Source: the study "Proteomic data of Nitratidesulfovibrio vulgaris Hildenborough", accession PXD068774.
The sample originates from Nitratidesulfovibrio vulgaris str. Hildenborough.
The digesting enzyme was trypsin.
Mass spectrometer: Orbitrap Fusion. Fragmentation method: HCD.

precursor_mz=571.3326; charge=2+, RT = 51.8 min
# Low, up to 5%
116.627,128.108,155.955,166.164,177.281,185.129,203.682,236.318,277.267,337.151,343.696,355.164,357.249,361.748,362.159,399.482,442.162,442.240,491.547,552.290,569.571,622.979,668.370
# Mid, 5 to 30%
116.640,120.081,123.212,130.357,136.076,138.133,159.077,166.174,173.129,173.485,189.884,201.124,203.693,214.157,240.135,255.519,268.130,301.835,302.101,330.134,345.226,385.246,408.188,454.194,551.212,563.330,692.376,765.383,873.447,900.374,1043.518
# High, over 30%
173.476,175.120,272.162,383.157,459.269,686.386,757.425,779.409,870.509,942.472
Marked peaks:
b2	159.08
y1	175.12
b3	272.16
y6(2+)	343.70
a4	357.25
b4	385.25
y6-18	668.37
y6	686.39
y7	757.43
y8	870.51
Proposed peptide: SALLAPSEVVR
Estimated confidence: 99%
Mods: none; Chemical formula: C50H88N14O16; Matched intensity: 33%; Cleavages seen: 5 of 10; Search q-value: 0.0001; From protein: Sensory/regulatory protein RpfC (DVU_0681, Q72E97); Residues: 545-555; Neutral mass: 1140.651 Da; Residues the ladder does not order: S1-A2, P6-V10
Likely interfering peptide: VTYSEFLQR [z=2] - b2 201.12, y4 563.33, y5 692.38, y6 779.41, y7 942.47, y8 1043.52